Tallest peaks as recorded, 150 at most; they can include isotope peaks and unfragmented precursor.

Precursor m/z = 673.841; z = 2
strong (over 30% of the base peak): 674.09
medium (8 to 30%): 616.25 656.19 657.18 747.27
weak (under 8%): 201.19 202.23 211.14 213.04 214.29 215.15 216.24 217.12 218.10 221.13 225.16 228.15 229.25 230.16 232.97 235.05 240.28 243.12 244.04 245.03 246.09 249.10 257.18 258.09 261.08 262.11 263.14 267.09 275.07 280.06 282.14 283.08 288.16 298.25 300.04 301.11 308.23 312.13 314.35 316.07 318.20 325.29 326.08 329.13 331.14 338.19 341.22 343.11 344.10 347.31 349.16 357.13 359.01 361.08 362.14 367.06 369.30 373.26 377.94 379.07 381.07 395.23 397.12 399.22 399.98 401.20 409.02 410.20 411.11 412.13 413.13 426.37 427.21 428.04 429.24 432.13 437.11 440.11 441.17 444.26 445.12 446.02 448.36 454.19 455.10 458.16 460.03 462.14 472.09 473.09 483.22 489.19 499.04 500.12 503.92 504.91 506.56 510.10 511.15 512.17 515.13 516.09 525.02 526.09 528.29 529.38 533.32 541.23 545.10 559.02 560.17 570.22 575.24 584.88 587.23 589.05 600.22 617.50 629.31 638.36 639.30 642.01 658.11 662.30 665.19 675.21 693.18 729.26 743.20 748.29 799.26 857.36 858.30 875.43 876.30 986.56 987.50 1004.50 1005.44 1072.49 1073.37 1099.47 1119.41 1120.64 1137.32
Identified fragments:
y2 288.16
y3 401.20
y5 616.25
y6 747.27
y7 875.43
y8 1004.50
y9 1119.41
b2 228.15
b3 343.11
b4 472.09
b5 600.22
y6-H2O 729.26
b2-NH3 211.14
b3-NH3 326.08
b4-H2O 454.19
b4-NH3 455.10
y6 iso1 748.29
y7 iso1 876.30
y8 iso1 1005.44
Proposed peptides:
  LNDEQMSQLLR	almost certain
Molecular formula: C55H95N17O20S
Share of listed intensity explained: 16%
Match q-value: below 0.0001
Species: Bacillus subtilis
Measured neutral mass: 1345.667 Da

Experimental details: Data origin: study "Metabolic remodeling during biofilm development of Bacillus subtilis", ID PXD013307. Species of origin: Bacillus subtilis subsp. subtilis NCIB 3610 = ATCC 6051 = DSM 10. Sample conditions: strain: NCIB 3610; material: pellicle biofilm cells; time: 32 h. Protease used: trypsin. Fragmentation technique: HCD. Fragment m/z values are accurate only to about 0.5.